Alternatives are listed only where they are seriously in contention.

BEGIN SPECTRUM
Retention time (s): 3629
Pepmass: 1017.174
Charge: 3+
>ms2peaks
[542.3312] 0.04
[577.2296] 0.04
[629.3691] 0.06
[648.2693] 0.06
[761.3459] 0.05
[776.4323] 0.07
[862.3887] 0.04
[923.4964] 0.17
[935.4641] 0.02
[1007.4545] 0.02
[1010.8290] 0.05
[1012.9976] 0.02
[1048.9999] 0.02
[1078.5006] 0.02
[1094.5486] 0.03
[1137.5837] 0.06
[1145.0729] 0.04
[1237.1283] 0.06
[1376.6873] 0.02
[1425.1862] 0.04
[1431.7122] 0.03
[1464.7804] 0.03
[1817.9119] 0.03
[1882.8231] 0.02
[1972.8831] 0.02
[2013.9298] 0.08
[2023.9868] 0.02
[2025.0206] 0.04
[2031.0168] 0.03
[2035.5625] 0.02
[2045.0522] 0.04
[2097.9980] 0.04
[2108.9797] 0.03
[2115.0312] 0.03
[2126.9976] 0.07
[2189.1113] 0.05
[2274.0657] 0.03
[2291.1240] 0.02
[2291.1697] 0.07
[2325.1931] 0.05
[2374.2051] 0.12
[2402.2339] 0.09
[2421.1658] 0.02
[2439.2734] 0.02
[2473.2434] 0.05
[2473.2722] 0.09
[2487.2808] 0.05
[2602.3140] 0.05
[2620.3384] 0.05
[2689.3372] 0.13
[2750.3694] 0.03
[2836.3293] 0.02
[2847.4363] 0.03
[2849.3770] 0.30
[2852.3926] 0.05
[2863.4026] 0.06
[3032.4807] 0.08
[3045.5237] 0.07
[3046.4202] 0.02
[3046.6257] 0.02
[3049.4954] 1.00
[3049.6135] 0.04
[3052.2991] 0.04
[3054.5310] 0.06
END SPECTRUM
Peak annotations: y5 at 542.33 | y6 at 629.37 | y7 at 776.43 | y8 at 923.50 | y15 at 1817.91 | y17 at 2045.05 | y20 at 2374.21 | y21 at 2487.28 | y22 at 2602.31 | y23 at 2689.34 | y24 at 2849.38 | y24^2 at 1425.19 | b17 at 2013.93 | b17^2 at 1007.45 | b18 at 2127.00 | b19 at 2274.07 | b20 at 2421.17 | b16-H2O at 1882.82 | b18-H2O at 2108.98 | p at 3049.50
First choice: TVC[Carbamidomethyl]SDLTDINIKDYDM[Oxidation]LIFFSPQGIK (confidence 90%)
Elemental formula: C136H213N31O44S2 | Calculated mass: 3048.4824 Da | Bonds covered: 12 of 25 | Taxon: Chryseobacterium nematophagum | Neutral mass: 3048.500 Da | Residues the ladder does not order: T1-V2, T7-I9, N10-I11, K12-L17, P22-K26
Probably co-isolated: NADEFALTYDTSGTVGPAIKDQAFNLYK (3+), giving b5 at 577.23 | b7 at 761.35 | y13 at 1464.78 | y19 at 2025.02 | y22 at 2402.23 | y23 at 2473.27 | y24 at 2620.34

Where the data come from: The sample derives from Chryseobacterium nematophagum. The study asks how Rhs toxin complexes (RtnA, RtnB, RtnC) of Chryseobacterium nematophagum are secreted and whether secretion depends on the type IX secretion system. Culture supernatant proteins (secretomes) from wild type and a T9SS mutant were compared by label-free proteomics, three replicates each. Sample conditions: material: culture supernatant (secreted proteins); time: overnight culture; extract: TCA precipitation. The peptides result from digestion with trypsin. Measured on timsTOF HT.